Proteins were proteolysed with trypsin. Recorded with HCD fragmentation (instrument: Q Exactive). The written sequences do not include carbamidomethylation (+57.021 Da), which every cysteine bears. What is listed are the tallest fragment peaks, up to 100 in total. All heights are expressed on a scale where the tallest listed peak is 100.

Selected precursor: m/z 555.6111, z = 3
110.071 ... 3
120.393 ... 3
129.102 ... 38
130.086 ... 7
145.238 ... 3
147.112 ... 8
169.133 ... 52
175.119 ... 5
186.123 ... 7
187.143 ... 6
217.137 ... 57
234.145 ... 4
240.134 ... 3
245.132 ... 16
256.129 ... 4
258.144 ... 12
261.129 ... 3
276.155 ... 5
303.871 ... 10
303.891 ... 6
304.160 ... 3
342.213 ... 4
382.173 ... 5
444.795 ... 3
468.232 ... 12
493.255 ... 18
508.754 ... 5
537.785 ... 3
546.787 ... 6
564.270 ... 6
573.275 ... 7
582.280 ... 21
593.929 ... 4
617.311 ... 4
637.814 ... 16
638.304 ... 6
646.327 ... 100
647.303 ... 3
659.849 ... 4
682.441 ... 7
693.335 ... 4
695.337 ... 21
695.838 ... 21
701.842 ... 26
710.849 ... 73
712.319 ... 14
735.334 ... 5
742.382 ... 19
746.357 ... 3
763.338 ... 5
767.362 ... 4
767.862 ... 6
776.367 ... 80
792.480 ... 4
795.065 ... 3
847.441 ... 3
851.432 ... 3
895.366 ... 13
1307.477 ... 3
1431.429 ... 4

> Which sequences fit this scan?
1. LMEPHRPERQDEK, 99%

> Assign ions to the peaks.
646.327 y10^2, 776.367 y12^2, 710.849 y11^2, 217.137 a2, 129.102 y1-H2O, 701.842 y11-H2O^2, 695.838 b11^2 iso1, 695.337 b11^2, 245.132 b2, 258.144 y2-H2O, 147.112 y1, 130.086 y1-NH3, 767.862 y12-NH3^2, 276.155 y2, 767.362 y12-H2O^2, 617.311 int. PHRPE, 110.071 Imm-H